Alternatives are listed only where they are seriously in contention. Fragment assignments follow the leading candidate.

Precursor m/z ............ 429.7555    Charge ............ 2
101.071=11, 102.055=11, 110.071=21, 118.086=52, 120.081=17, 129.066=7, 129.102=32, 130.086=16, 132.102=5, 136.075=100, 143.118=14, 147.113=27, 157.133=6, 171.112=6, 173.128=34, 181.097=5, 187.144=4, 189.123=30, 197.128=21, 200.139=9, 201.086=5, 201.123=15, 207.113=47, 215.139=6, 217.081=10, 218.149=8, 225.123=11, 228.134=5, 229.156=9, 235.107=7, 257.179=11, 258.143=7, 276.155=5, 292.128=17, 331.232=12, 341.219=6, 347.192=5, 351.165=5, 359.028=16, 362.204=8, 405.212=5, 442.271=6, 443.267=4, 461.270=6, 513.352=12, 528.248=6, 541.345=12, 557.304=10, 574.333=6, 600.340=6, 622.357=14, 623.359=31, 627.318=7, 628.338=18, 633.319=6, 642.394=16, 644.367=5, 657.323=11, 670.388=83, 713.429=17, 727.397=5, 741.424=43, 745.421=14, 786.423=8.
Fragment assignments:
ion	m/z
y1 +V	118.086
y2 +A	189.123
y6	644.367
y7 +T	745.421
b2 +IT	215.139
b5 +RGI	541.345
b6 +E	670.388
b7 +A	741.424
y2-H2O	171.112
b2-H2O	197.128
a2	187.144
a5	513.352
a6	642.394
a7	713.429
immonium E	102.055
Hits:
1. ITRGIEAV (highly likely)
Molecular formula: C37H67N11O12; Mass error: -0.7 ppm; Intensity explained: 34%; From protein: Cytochrome b-c1 complex subunit 2, mitochondrial (UQCRC2, P22695); Protein positions: 99-106; Precursor neutral mass: 857.496 Da; Cleavage: one end was not made by the enzyme

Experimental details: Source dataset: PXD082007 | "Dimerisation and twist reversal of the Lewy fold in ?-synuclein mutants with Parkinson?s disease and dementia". The origin of the sample is Homo sapiens. The sample: material: brain; extract: sarkosyl-insoluble fraction; method: label-free LC-MS/MS, Q Exactive Plus. Proteins were proteolysed with trypsin. The spectra were recorded with HCD fragmentation.